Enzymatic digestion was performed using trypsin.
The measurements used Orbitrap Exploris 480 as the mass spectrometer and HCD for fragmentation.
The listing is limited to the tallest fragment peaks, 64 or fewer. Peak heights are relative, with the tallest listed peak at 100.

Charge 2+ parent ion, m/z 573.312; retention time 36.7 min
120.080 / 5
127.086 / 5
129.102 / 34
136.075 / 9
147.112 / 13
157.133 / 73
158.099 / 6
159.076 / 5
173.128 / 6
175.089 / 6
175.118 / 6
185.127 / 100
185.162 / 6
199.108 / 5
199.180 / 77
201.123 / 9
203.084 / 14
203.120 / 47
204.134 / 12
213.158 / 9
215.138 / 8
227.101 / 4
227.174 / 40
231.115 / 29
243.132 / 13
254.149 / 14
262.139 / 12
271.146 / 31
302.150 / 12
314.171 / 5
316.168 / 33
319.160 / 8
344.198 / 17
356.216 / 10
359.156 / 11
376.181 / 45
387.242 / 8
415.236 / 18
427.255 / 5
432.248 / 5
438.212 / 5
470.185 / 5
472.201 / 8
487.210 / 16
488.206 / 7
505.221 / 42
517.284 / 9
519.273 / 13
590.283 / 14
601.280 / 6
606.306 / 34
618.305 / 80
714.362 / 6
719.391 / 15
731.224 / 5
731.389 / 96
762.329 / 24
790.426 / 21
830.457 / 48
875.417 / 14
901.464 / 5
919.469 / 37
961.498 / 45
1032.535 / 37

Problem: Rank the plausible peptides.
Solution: IAMVILENDK, confident, 99%

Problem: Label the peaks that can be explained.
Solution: 129.10 = y1-H2O | 147.11 = y1 | 157.13 = a2 | 175.09 = int. AM-CO | 185.13 = b2 | 185.16 = int. VI-CO | 199.18 = int. IL-CO | 203.08 = int. AM | 203.12 = int. MV-CO | 213.16 = int. VI | 215.14 = int. LE-CO | 227.17 = int. IL | 231.12 = int. MV | 243.13 = int. LE | 262.14 = y2 | 302.15 = int. AMV | 316.17 = b3 | 344.20 = int. MVI | 356.22 = int. ILE | 359.16 = y3-NH3 | 376.18 = y3 | 387.24 = a4 | 415.24 = b4 | 472.20 = int. LEND | 487.21 = y4-H2O | 505.22 = y4 | 601.28 = y5-NH3 | 618.31 = y5 | 714.36 = y6-NH3 | 731.39 = y6 | 830.46 = y7 | 961.50 = y8 | 1032.54 = y9